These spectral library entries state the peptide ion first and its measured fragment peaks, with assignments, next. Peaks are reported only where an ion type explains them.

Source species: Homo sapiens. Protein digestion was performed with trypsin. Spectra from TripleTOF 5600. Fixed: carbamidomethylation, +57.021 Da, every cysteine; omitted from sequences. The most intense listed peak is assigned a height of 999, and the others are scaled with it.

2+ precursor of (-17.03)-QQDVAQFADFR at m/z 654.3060
(84.04, 283) (a1)
(120.08, 240) (imm F)
(175.12, 283) (y1)
(212.10, 377) (a2)
(222.08, 283) (b2-H2O)
(240.10, 424) (b2)
(322.19, 382) (y2)
(355.12, 999) (b3)
(414.20, 355) (QDVA internal)
(783.38, 712) (y6)
(854.38, 240) (b8-NH3)
(854.42, 947) (y7)
(1068.50, 283) (y9)
How sure: very likely, 90%